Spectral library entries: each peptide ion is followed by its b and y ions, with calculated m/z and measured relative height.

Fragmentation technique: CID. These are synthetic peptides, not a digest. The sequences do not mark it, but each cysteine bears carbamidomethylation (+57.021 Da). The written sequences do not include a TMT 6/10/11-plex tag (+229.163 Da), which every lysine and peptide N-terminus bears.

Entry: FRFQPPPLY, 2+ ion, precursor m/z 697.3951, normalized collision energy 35
295.165 = 2 "y2" / 377.239 = 5 "b1" /
392.218 = 9 "y3" / 404.737 = 16 "b4^2+" /
453.263 = 29 "b5^2+" / 489.271 = 43 "y4" /
501.790 = 81 "b6^2+" / 533.340 = 7 "b2" /
550.316 = 53 "b7^2+" / 586.324 = 58 "y5" /
606.858 = 100 "b8^2+" / 680.408 = 10 "b3" /
808.467 = 78 "b4" / 861.451 = 2 "y7" /
905.519 = 12 "b5" / 1002.572 = 2 "b6" /
1017.552 = 3 "y8" / 1099.625 = 2 "b7" /
1212.709 = 3 "b8"

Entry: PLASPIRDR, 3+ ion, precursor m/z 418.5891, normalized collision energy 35
175.119 = 32 "y1" / 290.146 = 6 "y2" /
328.696 = 17 "y5^2+" / 372.212 = 7 "y6^2+" /
407.730 = 14 "y7^2+" / 440.307 = 17 "b2" /
446.247 = 1 "y3" / 464.272 = 4 "y8^2+" /
482.811 = 11 "b7^2+" / 511.344 = 33 "b3" /
540.324 = 100 "b8^2+" / 559.331 = 1 "y4" /
598.376 = 24 "b4" / 656.384 = 2 "y5" /
808.513 = 1 "b6"

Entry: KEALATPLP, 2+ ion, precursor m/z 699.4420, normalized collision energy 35
326.207 = 2 "y3" / 427.255 = 1 "y4" /
450.800 = 4 "b4^2+" / 486.318 = 8 "b5^2+" /
536.842 = 30 "b6^2+" / 585.368 = 6 "b7^2+" /
587.428 = 2 "b1" / 611.376 = 1 "y6" /
641.910 = 100 "b8^2+" / 900.592 = 3 "b4" /
971.629 = 6 "b5" / 1072.677 = 17 "b6"

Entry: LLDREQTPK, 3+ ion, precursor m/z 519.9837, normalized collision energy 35
188.642 = 2 "y1^2+" / 237.168 = 16 "y2^2+" /
287.692 = 2 "y3^2+" / 343.254 = 12 "b1" /
364.237 = 21 "b4^2+" / 376.276 = 25 "y1" /
428.758 = 12 "b5^2+" / 456.338 = 14 "b2" /
473.328 = 100 "y2" / 492.787 = 21 "b6^2+" /
494.293 = 80 "y6^2+" / 543.311 = 18 "b7^2+" /
551.806 = 9 "y7^2+" / 571.365 = 66 "b3" /
574.376 = 14 "y3" / 591.838 = 5 "b8^2+" /
608.348 = 29 "y8^2+" / 702.435 = 70 "y4" /
831.477 = 9 "y5" / 856.509 = 2 "b5" /
1085.615 = 2 "b7"

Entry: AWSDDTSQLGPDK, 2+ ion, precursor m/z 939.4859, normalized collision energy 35
301.207 = 10 "b1" / 376.276 = 81 "y1" /
487.287 = 18 "b2" / 491.303 = 5 "y2" /
574.319 = 8 "b3" / 588.355 = 26 "y3" /
645.377 = 92 "y4" / 689.346 = 82 "b4" /
758.461 = 36 "y5" / 789.386 = 4 "y12^2+" /
804.373 = 100 "b5" / 886.520 = 4 "y6" /
905.420 = 21 "b6" / 973.552 = 19 "y7" /
992.452 = 14 "b7" / 1074.599 = 88 "y8" /
1120.511 = 41 "b8" / 1189.626 = 69 "y9" /
1233.595 = 70 "b9" / 1290.616 = 35 "b10" /
1304.653 = 11 "y10" / 1387.669 = 4 "b11" /
1391.685 = 20 "y11" / 1502.696 = 93 "b12" /
1577.765 = 17 "y12"

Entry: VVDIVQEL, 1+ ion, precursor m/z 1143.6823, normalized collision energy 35
329.239 = 4 "b1" / 428.307 = 10 "b2" /
543.334 = 99 "b3" / 656.418 = 63 "b4" /
755.486 = 75 "b5" / 883.545 = 66 "b6" /
1012.588 = 100 "b7"

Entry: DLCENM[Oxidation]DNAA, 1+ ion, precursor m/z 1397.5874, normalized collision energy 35
458.281 = 6 "b2" / 618.312 = 15 "b3" /
747.354 = 38 "b4" / 780.283 = 1 "y7" /
861.397 = 36 "b5" / 940.314 = 1 "y8" /
1008.433 = 12 "b6" / 1053.398 = 11 "y9" /
1123.460 = 100 "b7" / 1237.503 = 39 "b8" /
1308.540 = 68 "b9"

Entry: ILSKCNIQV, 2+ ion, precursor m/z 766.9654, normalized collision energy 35
343.254 = 11 "b1" / 450.818 = 3 "b4^2+" /
456.338 = 8 "b2" / 530.833 = 5 "b5^2+" /
539.300 = 2 "y7^2+" / 543.370 = 3 "b3" /
587.855 = 32 "b6^2+" / 633.302 = 2 "y5" /
644.397 = 58 "b7^2+" / 708.426 = 100 "b8^2+" /
900.628 = 4 "b4" / 990.560 = 4 "y6" /
1060.659 = 2 "b5" / 1077.592 = 10 "y7" /
1174.702 = 3 "b6" / 1190.677 = 16 "y8" /
1287.786 = 6 "b7"

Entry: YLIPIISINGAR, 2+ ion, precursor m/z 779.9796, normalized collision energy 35
303.178 = 4 "y3" / 393.234 = 22 "b1" /
506.318 = 59 "b2" / 617.337 = 6 "y6" /
619.402 = 63 "b3" / 716.454 = 11 "b4" /
730.421 = 16 "y7" / 829.539 = 7 "b5" /
843.505 = 3 "y8" / 940.557 = 100 "y9" /
942.623 = 12 "b6" / 1029.655 = 3 "b7" /
1053.641 = 18 "y10" / 1142.739 = 2 "b8" /
1166.726 = 16 "y11" / 1256.782 = 1 "b9" /
1384.840 = 4 "b11"

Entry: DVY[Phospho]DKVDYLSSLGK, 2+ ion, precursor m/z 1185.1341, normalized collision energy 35
345.197 = 4 "b1" / 376.276 = 5 "y1" /
433.297 = 10 "y2" / 444.266 = 3 "b2" /
546.381 = 7 "y3" / 605.848 = 1 "y9^2+" /
633.413 = 10 "y4" / 687.295 = 3 "b3" /
720.445 = 20 "y5" / 784.477 = 26 "y10^2+" /
802.322 = 56 "b4" / 825.415 = 1 "b9^2+" /
833.529 = 11 "y6" / 841.990 = 2 "y11^2+" /
996.593 = 100 "y7" / 997.500 = 37 "b13^2+" /
1013.039 = 57 "y13^2+" / 1111.620 = 22 "y8" /
1159.580 = 8 "b5" / 1210.688 = 8 "y9" /
1258.648 = 12 "b6" / 1373.675 = 77 "b7" /
1536.739 = 6 "b8" / 1567.946 = 58 "y10" /
1649.823 = 12 "b9" / 1682.973 = 3 "y11" /
1736.855 = 2 "b10" / 1926.003 = 2 "y12" /
1936.971 = 2 "b12" / 1993.992 = 3 "b13"

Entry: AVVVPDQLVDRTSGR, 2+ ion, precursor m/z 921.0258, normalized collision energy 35
301.207 = 10 "b1" / 319.172 = 1 "y3" /
400.276 = 25 "b2" / 420.220 = 20 "y4" /
499.344 = 46 "b3" / 516.283 = 9 "y9^2+" /
576.321 = 32 "y5" / 598.413 = 62 "b4" /
622.323 = 1 "y11^2+" / 671.857 = 3 "y12^2+" /
691.348 = 2 "y6" / 695.465 = 1 "b5" /
711.419 = 2 "b11^2+" / 721.392 = 4 "y13^2+" /
761.943 = 1 "b12^2+" / 770.926 = 3 "y14^2+" /
790.417 = 2 "y7" / 805.459 = 2 "b13^2+" /
810.492 = 100 "b6" / 833.970 = 15 "b14^2+" /
903.501 = 34 "y8" / 938.551 = 3 "b7" /
1031.559 = 33 "y9" / 1051.635 = 4 "b8" /
1146.586 = 1 "y10" / 1150.703 = 4 "b9" /
1243.639 = 10 "y11" / 1265.730 = 44 "b10" /
1342.707 = 3 "y12" / 1421.831 = 2 "b11" /
1441.776 = 2 "y13" / 1522.879 = 2 "b12" /
1540.844 = 1 "y14" / 1666.932 = 6 "b14"

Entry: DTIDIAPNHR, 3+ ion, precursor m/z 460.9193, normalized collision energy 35
156.593 = 1 "y2^2+" / 175.119 = 2 "y1" /
262.140 = 38 "y4^2+" / 297.659 = 16 "y5^2+" /
312.178 = 2 "y2" / 345.197 = 1 "b1" /
354.201 = 21 "y6^2+" / 411.714 = 6 "y7^2+" /
426.221 = 5 "y3" / 446.245 = 5 "b2" /
523.274 = 100 "y4" / 559.329 = 7 "b3" /
594.311 = 18 "y5" / 603.819 = 2 "b9^2+" /
674.356 = 67 "b4" / 707.395 = 2 "y6" /
787.440 = 25 "b5" / 822.422 = 2 "y7" /
858.477 = 11 "b6"